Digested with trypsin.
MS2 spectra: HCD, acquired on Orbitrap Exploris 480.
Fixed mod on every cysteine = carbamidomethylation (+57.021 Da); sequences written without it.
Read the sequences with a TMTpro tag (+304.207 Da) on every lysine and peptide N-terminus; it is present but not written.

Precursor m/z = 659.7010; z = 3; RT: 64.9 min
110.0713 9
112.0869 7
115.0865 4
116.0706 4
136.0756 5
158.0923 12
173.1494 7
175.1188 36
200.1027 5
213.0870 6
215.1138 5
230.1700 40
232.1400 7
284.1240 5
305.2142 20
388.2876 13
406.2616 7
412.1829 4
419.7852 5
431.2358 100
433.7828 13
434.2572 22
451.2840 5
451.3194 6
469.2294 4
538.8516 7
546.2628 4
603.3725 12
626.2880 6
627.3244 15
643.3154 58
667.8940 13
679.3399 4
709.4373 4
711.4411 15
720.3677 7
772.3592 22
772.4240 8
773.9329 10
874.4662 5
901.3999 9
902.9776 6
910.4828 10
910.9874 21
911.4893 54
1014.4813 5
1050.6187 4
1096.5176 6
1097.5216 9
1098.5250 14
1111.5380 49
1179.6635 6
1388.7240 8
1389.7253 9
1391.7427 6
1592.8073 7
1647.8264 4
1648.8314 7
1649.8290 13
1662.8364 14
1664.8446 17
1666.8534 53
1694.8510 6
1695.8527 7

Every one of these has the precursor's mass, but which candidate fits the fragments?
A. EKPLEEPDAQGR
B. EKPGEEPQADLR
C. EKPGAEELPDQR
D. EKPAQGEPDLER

The answer is A. Matched b and y ions per candidate: 16 for A, 6 for B, 6 for C and 6 for D.

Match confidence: 99%
Assigned peaks: 112.0869 [imm(R-NH3)], 158.0923 [y1-NH3], 175.1188 [y1], 200.1027 [int. AQ], 213.0870 [int. PD], 215.1138 [y2-NH3], 232.1400 [y2], 284.1240 [int. PDA], 305.2142 [tag ion], 406.2616 [a1], 412.1829 [int. PDAQ], 431.2358 [y4], 433.7828 [b2(2+)], 434.2572 [b1], 469.2294 [int. PLEE], 538.8516 [b4(2+)], 546.2628 [y5], 603.3725 [b5(2+)], 626.2880 [y6-NH3], 643.3154 [y6], 667.8940 [b6(2+)], 772.3592 [y7], 772.4240 [y11(2+)], 773.9329 [b8(2+)], 901.3999 [y8], 1014.4813 [y9], 1111.5380 [y10]